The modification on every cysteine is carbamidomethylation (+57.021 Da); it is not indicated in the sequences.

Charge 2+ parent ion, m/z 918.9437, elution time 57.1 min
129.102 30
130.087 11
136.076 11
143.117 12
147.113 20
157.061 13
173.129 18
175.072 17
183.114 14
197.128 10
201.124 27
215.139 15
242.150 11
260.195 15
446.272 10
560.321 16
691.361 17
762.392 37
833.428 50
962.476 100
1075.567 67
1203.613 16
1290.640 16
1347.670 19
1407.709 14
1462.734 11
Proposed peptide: ISSSDGSQIEAAMNWIK
Estimated probability: 0.99
Theoretical neutral mass: 1835.8724 Da
Matched intensity: 88%
Bonds covered: 13 of 16
Residues the ladder does not order: I1-S2, S3-D5
Fragment assignments:
147.11 → y1+ +K
260.20 → y2+ +I
446.27 → y3+ +W
560.32 → y4+ +N
691.36 → y5+ +M
762.39 → y6+ +A
833.43 → y7+ +A
962.48 → y8+ +E
1075.57 → y9+ +I
1203.61 → y10+ +Q
1290.64 → y11+ +S
1347.67 → y12+ +G
201.12 → b2+ +IS
129.10 → y1-H2O+
130.09 → y1-NH3+
183.11 → b2-H2O+
173.13 → a2+
157.06 → SS-H2O internal
175.07 → SS internal
242.15 → QI internal

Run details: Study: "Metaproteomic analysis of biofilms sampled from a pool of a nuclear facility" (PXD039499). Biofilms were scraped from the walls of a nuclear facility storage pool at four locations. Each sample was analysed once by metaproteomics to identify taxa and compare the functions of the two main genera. Recorded for this sample: organism: biofilm bacterial community (Sphingomonas, Caulobacter, Acidovorax); material: biofilm scraped from pool wall; setting: storage pool for radioactive materials in a nuclear facility. The peptides result from digestion with trypsin. The mass spectrometer used for acquisition was Q Exactive HF.